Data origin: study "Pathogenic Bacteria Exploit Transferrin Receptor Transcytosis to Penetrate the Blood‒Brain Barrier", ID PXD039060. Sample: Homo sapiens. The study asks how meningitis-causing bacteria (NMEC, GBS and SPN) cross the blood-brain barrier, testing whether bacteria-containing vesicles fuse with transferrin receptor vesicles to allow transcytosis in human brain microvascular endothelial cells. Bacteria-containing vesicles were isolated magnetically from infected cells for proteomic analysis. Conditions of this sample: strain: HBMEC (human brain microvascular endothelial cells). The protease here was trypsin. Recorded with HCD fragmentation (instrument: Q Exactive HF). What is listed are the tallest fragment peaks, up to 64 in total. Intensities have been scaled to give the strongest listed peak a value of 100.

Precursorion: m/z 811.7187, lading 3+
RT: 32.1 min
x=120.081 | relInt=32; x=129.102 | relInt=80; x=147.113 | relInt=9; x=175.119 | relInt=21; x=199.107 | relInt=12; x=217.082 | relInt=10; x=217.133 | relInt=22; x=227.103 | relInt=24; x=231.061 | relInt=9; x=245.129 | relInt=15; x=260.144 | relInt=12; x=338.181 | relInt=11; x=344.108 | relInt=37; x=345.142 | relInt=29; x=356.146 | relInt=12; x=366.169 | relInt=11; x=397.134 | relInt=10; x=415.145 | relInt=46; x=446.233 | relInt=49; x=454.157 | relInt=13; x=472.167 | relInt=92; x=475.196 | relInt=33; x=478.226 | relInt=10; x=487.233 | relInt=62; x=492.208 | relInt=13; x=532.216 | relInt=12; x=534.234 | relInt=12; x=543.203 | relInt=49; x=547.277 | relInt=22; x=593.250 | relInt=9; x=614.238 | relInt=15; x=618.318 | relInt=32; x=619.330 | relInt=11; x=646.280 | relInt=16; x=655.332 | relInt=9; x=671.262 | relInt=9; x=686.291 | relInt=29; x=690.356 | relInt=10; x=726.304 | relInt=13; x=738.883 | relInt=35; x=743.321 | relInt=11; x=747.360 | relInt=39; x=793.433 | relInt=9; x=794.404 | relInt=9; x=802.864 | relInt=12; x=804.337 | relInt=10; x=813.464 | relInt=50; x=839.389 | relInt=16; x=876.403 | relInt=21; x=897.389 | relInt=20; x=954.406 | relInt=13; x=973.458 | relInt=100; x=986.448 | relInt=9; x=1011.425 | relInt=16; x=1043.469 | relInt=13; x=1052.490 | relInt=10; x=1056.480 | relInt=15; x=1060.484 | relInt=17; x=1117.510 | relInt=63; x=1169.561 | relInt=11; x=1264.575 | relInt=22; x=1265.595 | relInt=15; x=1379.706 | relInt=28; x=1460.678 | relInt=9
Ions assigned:
| m/z | ion |
|---|---|
| 973.46 | y9 |
| 1117.51 | y11 |
| 487.23 | y9^2+ |
| 446.23 | y4 |
| 747.36 | y7 |
| 618.32 | y6 |
| 120.08 | imm(F) |
| 547.28 | y5 |
| 1264.58 | y12 |
| 876.40 | y8 |
| 175.12 | y1 |
| 1060.48 | y10 |
| 1056.48 | b11 |
| 1043.47 | y10-17 |
| 356.15 | int PEE |
| 1169.56 | b12 |
| 478.23 | y9-18^2+ |
| 1460.68 | b15 |
Potential peptides:
1. AMKPPGGESSNLFGSPEEATPSSR, 90%
Explained intensity: 37%
Backbone bonds with an ion: 11 of 23
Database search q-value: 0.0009
Protein: Jupiter microtubule associated homolog 2 (JPT2, Q9H910)
Location: 16-39
Order taken from the database: A1-N11, P21-S23